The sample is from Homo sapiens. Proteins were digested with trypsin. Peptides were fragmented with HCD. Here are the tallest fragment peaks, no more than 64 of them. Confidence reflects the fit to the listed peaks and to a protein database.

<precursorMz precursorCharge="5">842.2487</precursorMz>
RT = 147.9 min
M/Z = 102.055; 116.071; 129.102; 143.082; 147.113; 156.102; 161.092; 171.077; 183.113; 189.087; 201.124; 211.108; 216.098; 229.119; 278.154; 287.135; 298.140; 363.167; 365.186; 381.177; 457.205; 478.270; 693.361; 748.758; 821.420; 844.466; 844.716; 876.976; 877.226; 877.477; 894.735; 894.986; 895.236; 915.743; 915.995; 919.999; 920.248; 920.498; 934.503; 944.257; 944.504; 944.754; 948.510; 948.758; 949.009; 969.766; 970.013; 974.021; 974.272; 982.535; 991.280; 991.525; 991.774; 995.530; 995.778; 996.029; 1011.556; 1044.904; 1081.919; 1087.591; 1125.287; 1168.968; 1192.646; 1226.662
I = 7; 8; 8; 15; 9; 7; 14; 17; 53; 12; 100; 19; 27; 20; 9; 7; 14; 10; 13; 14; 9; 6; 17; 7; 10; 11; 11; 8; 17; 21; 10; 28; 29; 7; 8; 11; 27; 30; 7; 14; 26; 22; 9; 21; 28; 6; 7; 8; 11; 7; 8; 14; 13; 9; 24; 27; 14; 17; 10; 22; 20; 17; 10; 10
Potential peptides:
#1 EVSTNTAMIQTSKTEITELRRTLQGLEIELQSQLSMK	very likely
PTMs: none
Calculated mass: 4206.1876 Da
Intensity explained: 32%
Bond coverage: 13 of 36
Taxon: Homo sapiens
Neutral mass: 4206.207 Da
Fragment ions:
147.113	y1
278.154	y2
365.186	y3
478.270	y4
693.361	y6
821.420	y7
934.503	y8
1044.904	y27^3+
1087.591	y28^3+
1125.287	y29^3+
1168.968	y30^3+
1192.646	y31^3+
229.119	b2
129.102	y1-H2O
211.108	b2-H2O
298.140	b3-H2O
102.055	a1
201.124	a2
287.135	NTA internal